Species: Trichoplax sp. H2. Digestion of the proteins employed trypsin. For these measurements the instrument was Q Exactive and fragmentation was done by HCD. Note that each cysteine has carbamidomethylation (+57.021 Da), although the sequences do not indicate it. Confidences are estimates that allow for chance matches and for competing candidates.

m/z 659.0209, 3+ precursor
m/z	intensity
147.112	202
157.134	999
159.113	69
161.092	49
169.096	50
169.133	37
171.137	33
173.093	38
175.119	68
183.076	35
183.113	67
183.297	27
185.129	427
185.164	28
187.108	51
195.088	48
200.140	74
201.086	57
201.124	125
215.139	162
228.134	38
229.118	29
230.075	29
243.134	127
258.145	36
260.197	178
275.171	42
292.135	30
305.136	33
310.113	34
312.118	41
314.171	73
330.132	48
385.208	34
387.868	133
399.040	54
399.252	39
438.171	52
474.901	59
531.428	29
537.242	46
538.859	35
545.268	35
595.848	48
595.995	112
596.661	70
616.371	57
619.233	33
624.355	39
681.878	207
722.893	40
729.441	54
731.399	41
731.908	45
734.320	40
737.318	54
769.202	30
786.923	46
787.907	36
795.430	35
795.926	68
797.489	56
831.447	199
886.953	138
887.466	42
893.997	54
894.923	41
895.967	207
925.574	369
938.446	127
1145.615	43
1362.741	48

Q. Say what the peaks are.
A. 147.112 = y1 +K, 260.197 = y2 +L, 616.371 = y5 +ENI, 729.441 = y6 +I, 925.574 = y8 +PV, 595.848 = y10++ +HQ, 624.355 = y11++ +G, 1362.741 = y12 +N[+0.9840], 681.878 = y12++, 731.399 = y13++ +V, 795.926 = y14++ +E, 831.447 = y15++ +A, 895.967 = y16++ +E, 185.129 = b2 +AL, 314.171 = b3 +E, 385.208 = b4 +A, 722.893 = y13-NH3++, 786.923 = y14-H2O++, 886.953 = y16-H2O++, 887.466 = y16-NH3++, 157.134 = a2, 173.093 = int EA-CO, 183.076 = int EA-H2O, 195.088 = int GH, 200.140 = int NI-CO, 201.086 = int EA, 201.124 = int EV-CO, 215.139 = int LE-CO, 228.134 = int NI, 229.118 = int EV, 243.134 = int LE, 310.113 = int N[+0.9840]GH, 312.118 = int EAE-H2O, 330.132 = int EAE, 438.171 = int N[+0.9840]GHQ

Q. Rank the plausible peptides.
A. ALEAEVN[+0.9840]GHQPVIENILK
Confidence: confident, 98%

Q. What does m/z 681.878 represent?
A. The identity of the m/z 681.878 peak is y12++: the last 12 residues (NGHQPVIENILK), charge 2+.

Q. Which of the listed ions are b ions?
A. b2, b3 and b4.

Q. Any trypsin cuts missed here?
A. No.